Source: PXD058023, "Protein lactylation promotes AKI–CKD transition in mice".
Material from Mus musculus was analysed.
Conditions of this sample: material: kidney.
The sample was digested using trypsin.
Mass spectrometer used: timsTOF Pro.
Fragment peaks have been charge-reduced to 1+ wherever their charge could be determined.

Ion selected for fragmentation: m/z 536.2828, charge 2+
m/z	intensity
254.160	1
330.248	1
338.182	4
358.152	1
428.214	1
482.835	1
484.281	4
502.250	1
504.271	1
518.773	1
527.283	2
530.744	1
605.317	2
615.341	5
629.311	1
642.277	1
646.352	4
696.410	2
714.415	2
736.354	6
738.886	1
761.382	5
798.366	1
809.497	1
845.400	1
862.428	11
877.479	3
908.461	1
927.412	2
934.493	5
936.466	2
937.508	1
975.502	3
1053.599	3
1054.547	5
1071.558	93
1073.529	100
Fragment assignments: {"615.341": "y4", "714.415": "y5", "877.479": "y6", "934.493": "y7", "358.152": "b3", "696.410": "y5-18", "527.283": "precursor-18(2+)", "1071.558": "precursor"}
Assignment: HGYVPK[hydroxyisobutyryl]ER (0.40)